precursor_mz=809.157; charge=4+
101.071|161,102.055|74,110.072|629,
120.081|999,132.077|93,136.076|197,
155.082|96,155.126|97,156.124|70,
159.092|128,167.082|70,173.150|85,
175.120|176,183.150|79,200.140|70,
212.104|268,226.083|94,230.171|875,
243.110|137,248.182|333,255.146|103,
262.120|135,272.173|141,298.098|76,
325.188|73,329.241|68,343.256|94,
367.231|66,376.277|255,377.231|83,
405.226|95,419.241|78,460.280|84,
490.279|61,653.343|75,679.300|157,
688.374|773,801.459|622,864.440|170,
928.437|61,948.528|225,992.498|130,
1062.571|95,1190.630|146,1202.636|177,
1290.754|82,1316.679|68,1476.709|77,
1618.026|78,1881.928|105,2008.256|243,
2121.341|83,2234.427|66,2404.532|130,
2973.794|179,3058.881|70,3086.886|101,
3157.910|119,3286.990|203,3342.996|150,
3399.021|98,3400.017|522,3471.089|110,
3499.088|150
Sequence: [TMT6plex]-LTEDLFNQVPGIHC[Carbamidomethyl]NPLQGAM[Oxidation]YAFPR [0.90]
PTMs: a TMT 6/10/11-plex tag on the N-terminus, carbamidomethylation on C14 and oxidation on M21; Formula: C142[13C]4H222N37[15N]O41S2; Bonds covered: 12 of 25; From protein: Alanine aminotransferase 2 (GPT2, Q8TD30); Organism: Homo sapiens
Identified fragments:
101.071|161 Q immonium,102.055|74 E immonium,110.072|629 H immonium,
120.081|999 F immonium,132.077|93 ?,136.076|197 Y immonium,
155.082|96 ?,155.126|97 ?,156.124|70 ?,
159.092|128 ?,167.082|70 ?,173.150|85 ?,
175.120|176 y_1,183.150|79 ?,200.140|70 ?,
212.104|268 ?,226.083|94 ?,230.171|875 cleaved tag,
243.110|137 ?,248.182|333 ?,255.146|103 y_2-NH3,
262.120|135 ?,272.173|141 y_2,298.098|76 ?,
325.188|73 internal QVP,329.241|68 ?,343.256|94 b_1,
367.231|66 ?,376.277|255 ?,377.231|83 ?,
405.226|95 internal PGIH,419.241|78 y_3,460.280|84 ?,
490.279|61 y_4,653.343|75 y_5,679.300|157 internal PGIHC[Carbamidomethyl]N,
688.374|773 b_4,801.459|622 b_5,864.440|170 y_8-CH4SO,
928.437|61 y_8,948.528|225 b_6,992.498|130 y_9-CH4SO,
1062.571|95 b_7,1190.630|146 b_8,1202.636|177 y_11-CH4SO,
1290.754|82 ?,1316.679|68 y_12-CH4SO,1476.709|77 y_13-CH4SO,
1618.026|78 ?,1881.928|105 ?,2008.256|243 ?,
2121.341|83 ?,2234.427|66 ?,2404.532|130 ?,
2973.794|179 ?,3058.881|70 ?,3086.886|101 ?,
3157.910|119 ?,3286.990|203 ?,3342.996|150 ?,
3399.021|98 ?,3400.017|522 ?,3471.089|110 ?,
3499.088|150 ?

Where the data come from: The sample comes from Homo sapiens. Experimental condition: strain: iPSC line with NKX2-1 GFP and SFTPC tdTomato reporters; material: iPSC-derived alveolar epithelial type 2 cells; genotype: doxycycline-inducible KRAS G12D in AAVS1; extract: whole proteome; tmt mix: doxycycline vs vehicle. The protein sample was treated with trypsin for digestion. Acquisition instrument: Q Exactive HF-X. Fragment peaks have been charge-reduced to 1+ wherever their charge could be determined.